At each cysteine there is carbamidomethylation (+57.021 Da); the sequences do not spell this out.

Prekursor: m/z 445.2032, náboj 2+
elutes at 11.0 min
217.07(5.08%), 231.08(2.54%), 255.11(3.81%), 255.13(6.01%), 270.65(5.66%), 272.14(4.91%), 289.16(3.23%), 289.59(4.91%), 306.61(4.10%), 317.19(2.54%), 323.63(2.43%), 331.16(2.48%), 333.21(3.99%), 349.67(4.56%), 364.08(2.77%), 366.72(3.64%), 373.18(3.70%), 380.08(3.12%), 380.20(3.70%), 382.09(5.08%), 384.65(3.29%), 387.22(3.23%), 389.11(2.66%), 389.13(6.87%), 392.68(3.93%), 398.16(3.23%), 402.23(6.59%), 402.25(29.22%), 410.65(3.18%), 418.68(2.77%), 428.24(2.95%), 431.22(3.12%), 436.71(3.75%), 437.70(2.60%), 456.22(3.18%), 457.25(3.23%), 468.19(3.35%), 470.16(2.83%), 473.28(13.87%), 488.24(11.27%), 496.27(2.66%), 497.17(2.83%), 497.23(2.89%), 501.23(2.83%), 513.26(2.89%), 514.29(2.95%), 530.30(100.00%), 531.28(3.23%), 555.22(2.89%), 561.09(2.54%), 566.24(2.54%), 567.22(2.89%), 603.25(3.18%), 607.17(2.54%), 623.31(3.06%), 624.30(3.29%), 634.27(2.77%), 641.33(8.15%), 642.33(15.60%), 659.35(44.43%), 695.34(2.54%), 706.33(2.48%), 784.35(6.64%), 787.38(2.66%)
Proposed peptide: DDEGALNR 0.99
Modifications: none
Formula: C34H56N12O16
Calculated mass: 888.3937 Da
Bonds covered: 5 of 7
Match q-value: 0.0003
Taxon: Caulobacter vibrioides
Fragment annotation:
y2-NH3 272.14
y2 289.16
y3 402.25
b5-H2O 470.16
y4 473.28
y5 530.30
y6-H2O 641.33
y6 659.35

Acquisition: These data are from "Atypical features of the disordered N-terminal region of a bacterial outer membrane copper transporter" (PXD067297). The sample derives from Caulobacter vibrioides NA1000. Sample conditions: strain: NA1000; medium: PYE. Enzyme used for proteolysis: trypsin. Acquisition was done on timsTOF Pro.